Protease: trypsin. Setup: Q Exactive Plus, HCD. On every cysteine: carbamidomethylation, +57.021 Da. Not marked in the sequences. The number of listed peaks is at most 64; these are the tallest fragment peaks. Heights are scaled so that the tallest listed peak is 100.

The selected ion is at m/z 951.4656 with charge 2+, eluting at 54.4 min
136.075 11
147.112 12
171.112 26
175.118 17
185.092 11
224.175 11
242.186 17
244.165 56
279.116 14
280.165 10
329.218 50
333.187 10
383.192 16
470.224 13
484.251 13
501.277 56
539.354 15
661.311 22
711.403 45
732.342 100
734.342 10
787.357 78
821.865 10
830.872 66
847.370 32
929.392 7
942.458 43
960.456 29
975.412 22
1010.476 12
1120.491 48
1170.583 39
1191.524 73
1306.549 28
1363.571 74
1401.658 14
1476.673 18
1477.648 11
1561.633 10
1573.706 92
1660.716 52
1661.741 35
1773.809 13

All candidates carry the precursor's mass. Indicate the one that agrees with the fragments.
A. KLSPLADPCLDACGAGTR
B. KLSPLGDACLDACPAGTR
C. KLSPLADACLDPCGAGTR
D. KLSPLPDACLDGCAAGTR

Answer: B
The b and y ion matches total 12 for A, 21 for B, 12 for C and 12 for D.

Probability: 99%
Annotated peaks: 171.112 int LG, 175.118 y1+, 185.092 int SP, 224.175 b2-H2O+, 242.186 b2+, 329.218 b3+, 333.187 y3+, 383.192 int PLGD, 484.251 y5-NH3+, 501.277 y5+, 539.354 b5+, 661.311 y6+, 711.403 b7+, 732.342 y7+, 787.357 y15++, 821.865 y16-H2O++, 830.872 y16++, 847.370 y8+, 960.456 y9+, 1120.491 y10+, 1170.583 b11+, 1191.524 y11+, 1306.549 y12+, 1363.571 y13+, 1401.658 b13+, 1573.706 y15+, 1773.809 y17+